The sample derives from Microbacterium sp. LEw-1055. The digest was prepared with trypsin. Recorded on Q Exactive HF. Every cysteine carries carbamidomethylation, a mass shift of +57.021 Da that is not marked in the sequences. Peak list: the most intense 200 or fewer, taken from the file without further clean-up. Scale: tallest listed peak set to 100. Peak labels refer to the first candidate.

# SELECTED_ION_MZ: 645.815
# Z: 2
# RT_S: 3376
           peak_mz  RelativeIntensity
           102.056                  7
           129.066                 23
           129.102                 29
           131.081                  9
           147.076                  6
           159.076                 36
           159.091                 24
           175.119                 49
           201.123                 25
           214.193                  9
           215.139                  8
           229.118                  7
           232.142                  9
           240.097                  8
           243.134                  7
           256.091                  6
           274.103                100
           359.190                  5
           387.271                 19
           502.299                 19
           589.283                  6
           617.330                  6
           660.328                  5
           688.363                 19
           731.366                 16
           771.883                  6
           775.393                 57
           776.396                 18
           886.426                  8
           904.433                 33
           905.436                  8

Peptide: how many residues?
The peptide is 12 residues long.

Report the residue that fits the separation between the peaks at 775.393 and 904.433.
The match is glutamate (E): gap 129.040, residue mass 129.043.

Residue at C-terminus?
Arginine, symbol R.

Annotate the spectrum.
y1 +R (175.119); y3 +IV (387.271); y4 +D (502.299); y5 +D (617.330); y6 +A (688.363); y7 +S (775.393); y8 +E (904.433); b2 +TG (159.076); b3 +D (274.103); y8-H2O (886.426); b3-H2O (256.091); a2 (131.081); DL-CO internal (201.123); LE-CO internal (215.139); DL internal (229.118); LE internal (243.134); E immonium (102.056); y7+i (776.396); y8+i (905.436)

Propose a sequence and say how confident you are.
TGDLESADDIVR (0.99)

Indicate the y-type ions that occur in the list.
y1, y3, y4, y5, y6, y7 and y8.